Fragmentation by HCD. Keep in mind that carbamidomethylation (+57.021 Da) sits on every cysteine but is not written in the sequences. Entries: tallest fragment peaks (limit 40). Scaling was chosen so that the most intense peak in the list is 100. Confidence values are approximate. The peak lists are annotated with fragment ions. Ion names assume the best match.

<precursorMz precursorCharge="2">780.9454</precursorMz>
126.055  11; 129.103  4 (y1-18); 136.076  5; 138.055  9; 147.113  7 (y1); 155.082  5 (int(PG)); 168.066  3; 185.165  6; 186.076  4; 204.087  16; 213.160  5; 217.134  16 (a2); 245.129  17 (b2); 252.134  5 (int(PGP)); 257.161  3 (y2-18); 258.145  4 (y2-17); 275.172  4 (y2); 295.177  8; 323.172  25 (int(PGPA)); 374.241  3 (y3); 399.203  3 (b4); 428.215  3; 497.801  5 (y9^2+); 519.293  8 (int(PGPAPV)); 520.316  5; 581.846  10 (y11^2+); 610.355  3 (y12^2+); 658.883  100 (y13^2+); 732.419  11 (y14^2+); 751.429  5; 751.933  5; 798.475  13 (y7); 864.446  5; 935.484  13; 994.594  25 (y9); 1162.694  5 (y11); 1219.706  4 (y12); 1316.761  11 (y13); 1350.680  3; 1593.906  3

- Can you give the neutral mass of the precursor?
  1559.876 Da. Working: subtract the proton mass 1.00728 from the m/z, then multiply by 2.

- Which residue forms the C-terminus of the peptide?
  Lysine, symbol K.

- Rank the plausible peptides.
  PFPGPAPVPVEVVQK [almost certain, 99%]
Probable second peptide in the scan: VLMGNIASGAEPYIK [z=2] - 213.160: b2; 520.316: y4; 864.446: y8; 935.484: y9; 1350.680: y13